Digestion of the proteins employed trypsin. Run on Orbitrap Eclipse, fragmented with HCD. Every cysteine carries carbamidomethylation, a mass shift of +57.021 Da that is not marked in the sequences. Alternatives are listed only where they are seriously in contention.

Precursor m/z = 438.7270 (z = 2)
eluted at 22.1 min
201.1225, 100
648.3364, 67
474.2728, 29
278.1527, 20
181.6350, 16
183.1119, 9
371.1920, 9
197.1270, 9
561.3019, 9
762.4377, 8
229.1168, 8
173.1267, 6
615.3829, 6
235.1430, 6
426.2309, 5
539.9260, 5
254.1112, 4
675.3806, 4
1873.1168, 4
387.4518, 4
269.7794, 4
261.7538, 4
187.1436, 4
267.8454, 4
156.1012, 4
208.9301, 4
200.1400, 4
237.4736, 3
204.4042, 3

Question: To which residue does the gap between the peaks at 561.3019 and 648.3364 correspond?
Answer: The gap comes to 87.0345. The residue that fits is serine (S), residue mass 87.0320.

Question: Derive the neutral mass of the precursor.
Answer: 875.439 Da, the result of (m/z minus 1.00728) times 2.

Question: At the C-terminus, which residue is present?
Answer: Lysine, K.

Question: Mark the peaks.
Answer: 197.1270 -> int(PV), 201.1225 -> a(2), 229.1168 -> b(2), 278.1527 -> y(2), 371.1920 -> int(SSPV), 474.2728 -> y(4), 561.3019 -> y(5), 648.3364 -> y(6)

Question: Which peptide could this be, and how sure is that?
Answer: DLSSPVMK
Est. probability: 98%